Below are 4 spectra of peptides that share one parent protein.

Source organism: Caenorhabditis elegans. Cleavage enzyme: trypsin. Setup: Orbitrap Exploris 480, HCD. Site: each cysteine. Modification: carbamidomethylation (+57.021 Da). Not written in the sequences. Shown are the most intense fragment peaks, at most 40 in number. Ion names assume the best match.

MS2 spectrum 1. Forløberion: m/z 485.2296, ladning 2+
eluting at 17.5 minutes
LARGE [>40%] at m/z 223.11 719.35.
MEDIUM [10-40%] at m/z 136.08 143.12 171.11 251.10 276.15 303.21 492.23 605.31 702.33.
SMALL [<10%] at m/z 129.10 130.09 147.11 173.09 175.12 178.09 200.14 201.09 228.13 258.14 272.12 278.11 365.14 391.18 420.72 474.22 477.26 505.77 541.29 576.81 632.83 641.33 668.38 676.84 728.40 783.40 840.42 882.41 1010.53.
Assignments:
147.11 → y1 +K
276.15 → y2 +E
391.18 → y3 +D
492.23 → y4 +T
605.31 → y5 +I
719.35 → y6 +N
882.41 → y7 +Y
251.10 → b2 +SY
365.14 → b3 +N
129.10 → y1-18
130.09 → y1-17
258.14 → y2-18
474.22 → y4-18
702.33 → y6-17
223.11 → a2
200.14 → internal-NI-28
228.13 → internal-NI
278.11 → internal-YN
136.08 → imm(Y)
Candidate: SYNITDEK
P(correct): 99%

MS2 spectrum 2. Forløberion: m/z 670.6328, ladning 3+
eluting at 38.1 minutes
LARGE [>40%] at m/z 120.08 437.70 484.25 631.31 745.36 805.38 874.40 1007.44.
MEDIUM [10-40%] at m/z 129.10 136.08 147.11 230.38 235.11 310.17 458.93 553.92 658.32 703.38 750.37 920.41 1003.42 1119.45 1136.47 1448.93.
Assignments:
147.11 → y1 +K
310.17 → y2 +Y
658.32 → y5 +NSF
805.38 → y6 +F
920.41 → y7 +D
1007.44 → y8 +S
1136.47 → y9 +E
484.25 → b4
631.31 → b5 +F
745.36 → b6 +N
874.40 → b7 +E
437.70 → b7^2+
129.10 → y1-18
1119.45 → y9-17
235.11 → internal-SF
120.08 → imm(F)
136.08 → imm(Y)
Candidate: RPTEFNEESDFNSFYK
P(correct): 99%

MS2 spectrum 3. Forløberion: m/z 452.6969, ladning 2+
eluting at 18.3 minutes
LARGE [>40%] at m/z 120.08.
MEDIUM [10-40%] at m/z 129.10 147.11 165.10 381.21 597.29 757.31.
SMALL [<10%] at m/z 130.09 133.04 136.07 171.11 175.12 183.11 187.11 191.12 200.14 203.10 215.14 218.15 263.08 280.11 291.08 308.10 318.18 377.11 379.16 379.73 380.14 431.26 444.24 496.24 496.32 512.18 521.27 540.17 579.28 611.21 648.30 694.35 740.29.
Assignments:
147.11 → y1 +K
218.15 → y2 +A
381.21 → y3 +Y
496.24 → y4 +D
597.29 → y5 +T
757.31 → y6 +C
379.16 → y6^2+
308.10 → b2 +FC
129.10 → y1-18
130.09 → y1-17
200.14 → y2-18
579.28 → y5-18
740.29 → y6-17
280.11 → a2
377.11 → internal-CTD
380.14 → internal-TDY
540.17 → internal-CTDY
120.08 → imm(F)
133.04 → imm(C(cam))
136.07 → imm(Y)
Candidate: FCTDYAK
P(correct): 99%

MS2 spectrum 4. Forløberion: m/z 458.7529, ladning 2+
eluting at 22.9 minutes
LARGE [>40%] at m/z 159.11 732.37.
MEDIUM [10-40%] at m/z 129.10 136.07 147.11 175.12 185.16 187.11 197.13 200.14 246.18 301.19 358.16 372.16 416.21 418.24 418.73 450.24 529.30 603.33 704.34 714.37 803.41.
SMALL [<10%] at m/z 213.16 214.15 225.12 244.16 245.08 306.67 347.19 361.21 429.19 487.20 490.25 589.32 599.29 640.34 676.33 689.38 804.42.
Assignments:
147.11 → y1 +K
347.19 → y3 +AE
589.32 → y5 +EL
704.34 → y6 +D
803.41 → y7 +V
213.16 → b2 +LV
129.10 → y1-18
185.16 → a2
450.24 → parent-17^2+
358.16 → internal-DEL
Candidate: LVDELAEK
P(correct): 98%

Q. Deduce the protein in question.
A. PARP-type domain-containing protein (CELE_K07C5.3, Q21275).

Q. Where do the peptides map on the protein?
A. FCTDYAK (9-15), LVDELAEK (101-108), RPTEFNEESDFNSFYK (153-168), SYNITDEK (217-224).

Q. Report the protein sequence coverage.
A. Coverage: 39 of 493 residues, 8%.